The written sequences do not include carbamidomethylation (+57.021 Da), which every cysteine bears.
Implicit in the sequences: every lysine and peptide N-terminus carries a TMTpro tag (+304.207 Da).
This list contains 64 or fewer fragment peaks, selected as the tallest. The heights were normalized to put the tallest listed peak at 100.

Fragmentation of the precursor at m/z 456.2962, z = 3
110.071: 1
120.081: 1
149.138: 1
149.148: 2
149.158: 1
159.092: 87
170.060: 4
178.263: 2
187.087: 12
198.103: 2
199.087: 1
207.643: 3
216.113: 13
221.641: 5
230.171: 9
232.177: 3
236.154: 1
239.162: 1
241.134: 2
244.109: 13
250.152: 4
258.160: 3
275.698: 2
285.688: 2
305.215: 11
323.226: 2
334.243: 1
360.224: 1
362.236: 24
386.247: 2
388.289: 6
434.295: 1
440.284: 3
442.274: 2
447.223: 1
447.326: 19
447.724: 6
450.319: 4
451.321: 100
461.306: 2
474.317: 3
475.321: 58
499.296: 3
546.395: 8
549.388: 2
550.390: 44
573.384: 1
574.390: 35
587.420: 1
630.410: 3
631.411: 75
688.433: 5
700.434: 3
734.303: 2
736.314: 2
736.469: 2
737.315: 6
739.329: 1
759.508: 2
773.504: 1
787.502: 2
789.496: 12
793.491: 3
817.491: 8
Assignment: GLVGWVK (99%)
Modifications: only the fixed ones; Elemental formula: C53[13C]14H109N11[15N]4O14; Theoretical neutral mass: 1365.8630 Da; Precursor error: +2.8 ppm; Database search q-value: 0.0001; From protein: Acylphosphatase-2 (Acyp2, P56375); Precursor neutral mass: 1365.867 Da
Interpreted peaks: 451.321 [y1] | 159.092 [Imm-W] | 631.411 [b4] | 475.321 [b2] | 550.390 [y2] | 574.390 [b3] | 362.236 [b1] | 447.326 [a2] | 216.113 [internal GW-CO] | 244.109 [internal GW] | 789.496 [a5] | 305.215 [whole tag] | 546.395 [a3] | 817.491 [b5] | 793.491 [y4] | 736.469 [y3] | 275.698 [y2++] | 360.224 [y3-NH3++] | 334.243 [a1] | 434.295 [y1-NH3]

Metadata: Organism(s): Mus musculus. Recorded for this sample: material: heart. Peptides were produced with trypsin as the protease. Which instrument and fragmentation? Orbitrap Fusion Lumos and HCD.